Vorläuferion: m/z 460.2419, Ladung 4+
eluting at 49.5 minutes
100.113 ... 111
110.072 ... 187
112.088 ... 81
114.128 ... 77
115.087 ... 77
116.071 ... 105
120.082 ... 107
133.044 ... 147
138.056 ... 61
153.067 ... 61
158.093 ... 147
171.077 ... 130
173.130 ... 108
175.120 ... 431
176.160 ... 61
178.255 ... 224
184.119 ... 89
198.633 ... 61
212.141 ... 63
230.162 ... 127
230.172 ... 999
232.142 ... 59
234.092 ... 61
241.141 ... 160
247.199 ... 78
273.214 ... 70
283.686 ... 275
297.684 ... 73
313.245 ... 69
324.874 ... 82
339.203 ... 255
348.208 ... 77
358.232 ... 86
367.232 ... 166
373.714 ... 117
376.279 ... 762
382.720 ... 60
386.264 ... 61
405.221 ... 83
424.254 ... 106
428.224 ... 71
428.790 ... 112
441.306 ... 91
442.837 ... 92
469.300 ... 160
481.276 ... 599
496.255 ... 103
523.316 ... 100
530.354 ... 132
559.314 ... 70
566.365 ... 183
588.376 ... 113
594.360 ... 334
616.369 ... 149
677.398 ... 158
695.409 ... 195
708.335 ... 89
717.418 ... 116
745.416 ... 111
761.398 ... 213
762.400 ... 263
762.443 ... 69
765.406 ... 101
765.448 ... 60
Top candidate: [TMT6plex]-HGGLTC[Carbamidomethyl]TSSNAM[Oxidation]K[TMT6plex], 99%
Calculated mass: 1836.9228 Da | Intensity explained: 49% | Cleavages seen: 8 of 12 | Protein's organism: Desulfitobacterium hafniense | Observed mass: 1836.938 Da | Order not fixed by the main ion series: T7-A11
Marked peaks: imm H (110.072); imm C(cam) (133.044); b1^2 (184.119); cleaved tag (230.172); b3^2 (241.141); b4^2 (297.684); b5-18^2 (339.203); b5^2 (348.208); b1 (367.232); y1 (376.279); b2 (424.254); b6^2 (428.224); b3 (481.276); y2 (523.316); y3-64 (530.354); a4 (566.365); b4 (594.360); b5-18 (677.398); b5 (695.409)

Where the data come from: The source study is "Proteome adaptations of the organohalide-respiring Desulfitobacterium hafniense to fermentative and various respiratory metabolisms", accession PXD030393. The biological material was derived from Desulfitobacterium hafniense DCB-2. Conditions of this sample: strain: DCB-2; material: cells; extract: OFF-Gel peptide fraction; fraction: 12. Digestion: trypsin. The spectra come from Orbitrap Fusion Lumos, and fragmentation was by HCD.